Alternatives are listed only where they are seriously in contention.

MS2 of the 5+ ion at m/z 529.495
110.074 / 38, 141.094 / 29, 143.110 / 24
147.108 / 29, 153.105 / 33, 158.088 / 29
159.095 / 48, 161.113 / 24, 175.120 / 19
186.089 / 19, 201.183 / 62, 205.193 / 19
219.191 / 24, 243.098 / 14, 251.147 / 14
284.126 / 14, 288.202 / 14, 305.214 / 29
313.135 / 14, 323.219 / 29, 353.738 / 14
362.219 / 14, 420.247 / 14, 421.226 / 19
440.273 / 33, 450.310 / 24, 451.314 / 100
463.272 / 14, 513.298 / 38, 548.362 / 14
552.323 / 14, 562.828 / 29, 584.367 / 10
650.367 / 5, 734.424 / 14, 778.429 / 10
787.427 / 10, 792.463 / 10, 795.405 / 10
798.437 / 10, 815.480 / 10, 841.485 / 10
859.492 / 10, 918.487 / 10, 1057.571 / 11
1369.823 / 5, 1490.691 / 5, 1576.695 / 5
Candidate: (itraq8)-NRHEIAVMLLEGGANPDAK(itraq8)
Confidence in the match: fairly high, 90%
Modified residues: an iTRAQ 8-plex tag on the N-terminus and an iTRAQ 8-plex tag on K19 | Monoisotopic mass: 2642.4424 Da | Intensity explained: 24% | Cleavages seen: 5 of 18 | Species: Homo sapiens | Precursor neutral mass: 2642.439 Da | Stretches of unproven order: N1-E4, I5-A6, M8-N15, P16-A18
Ions assigned:
110.074 / 38 imm(H), 141.094 / 29 unassigned, 143.110 / 24 unassigned
147.108 / 29 unassigned, 153.105 / 33 unassigned, 158.088 / 29 unassigned
159.095 / 48 unassigned, 161.113 / 24 unassigned, 175.120 / 19 unassigned
186.089 / 19 unassigned, 201.183 / 62 unassigned, 205.193 / 19 unassigned
219.191 / 24 unassigned, 243.098 / 14 unassigned, 251.147 / 14 unassigned
284.126 / 14 unassigned, 288.202 / 14 unassigned, 305.214 / 29 unassigned
313.135 / 14 unassigned, 323.219 / 29 unassigned, 353.738 / 14 unassigned
362.219 / 14 unassigned, 420.247 / 14 unassigned, 421.226 / 19 b4++
440.273 / 33 unassigned, 450.310 / 24 unassigned, 451.314 / 100 y1
463.272 / 14 unassigned, 513.298 / 38 b6++, 548.362 / 14 unassigned
552.323 / 14 unassigned, 562.828 / 29 b7++, 584.367 / 10 unassigned
650.367 / 5 unassigned, 734.424 / 14 y4, 778.429 / 10 unassigned
787.427 / 10 unassigned, 792.463 / 10 unassigned, 795.405 / 10 unassigned
798.437 / 10 unassigned, 815.480 / 10 unassigned, 841.485 / 10 unassigned
859.492 / 10 unassigned, 918.487 / 10 unassigned, 1057.571 / 11 unassigned
1369.823 / 5 unassigned, 1490.691 / 5 unassigned, 1576.695 / 5 unassigned

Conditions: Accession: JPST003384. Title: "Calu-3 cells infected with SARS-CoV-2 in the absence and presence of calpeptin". The sample was prepared from Homo sapiens. Sample details: strain: Calu-3; material: cells. For digestion, trypsin was used. The spectra were recorded on TripleTOF 5600.